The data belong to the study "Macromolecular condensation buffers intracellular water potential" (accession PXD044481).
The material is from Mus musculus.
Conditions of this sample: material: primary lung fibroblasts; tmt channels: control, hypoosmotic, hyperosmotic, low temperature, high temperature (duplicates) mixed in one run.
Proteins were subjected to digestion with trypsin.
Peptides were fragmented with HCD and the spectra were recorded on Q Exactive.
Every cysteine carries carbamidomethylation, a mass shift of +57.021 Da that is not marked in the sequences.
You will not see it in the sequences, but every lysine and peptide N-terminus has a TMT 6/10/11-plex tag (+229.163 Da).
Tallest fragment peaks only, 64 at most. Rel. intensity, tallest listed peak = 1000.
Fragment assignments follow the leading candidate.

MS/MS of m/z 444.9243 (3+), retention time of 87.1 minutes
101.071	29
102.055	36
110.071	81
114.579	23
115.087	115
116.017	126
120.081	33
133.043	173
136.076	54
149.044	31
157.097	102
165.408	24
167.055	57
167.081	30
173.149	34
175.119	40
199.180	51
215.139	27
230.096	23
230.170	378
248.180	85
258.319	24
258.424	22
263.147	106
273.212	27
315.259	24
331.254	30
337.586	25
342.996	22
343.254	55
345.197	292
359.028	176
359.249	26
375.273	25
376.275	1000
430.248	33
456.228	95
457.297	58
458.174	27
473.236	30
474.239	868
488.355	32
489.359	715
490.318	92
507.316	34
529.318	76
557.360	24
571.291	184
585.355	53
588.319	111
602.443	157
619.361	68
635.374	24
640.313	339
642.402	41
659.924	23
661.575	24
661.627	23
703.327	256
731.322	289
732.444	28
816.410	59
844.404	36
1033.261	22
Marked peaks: 376.275 -> y1 +K, 489.359 -> y2 +L, 602.443 -> y3 +L, 345.197 -> b1 +D, 474.239 -> b2 +E, 571.291 -> b3 +P, 731.322 -> b4 +C, 844.404 -> b5 +L, 359.249 -> y1-NH3, 456.228 -> b2-H2O, 703.327 -> a4, 816.410 -> a5, 102.055 -> imm. E, 133.043 -> imm. C(cam), 230.170 -> tag ion
ID: DEPCLLK - confident
PTMs: only the fixed ones
Elemental formula: C53[13C]8H103N11[15N]2O17S
Precursor error: -1.0 ppm
Intensity explained: 63%
Backbone bonds with an ion: 6 of 6
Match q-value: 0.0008
Source protein: Filamin-B (Flnb, Q80X90)
Organism: Mus musculus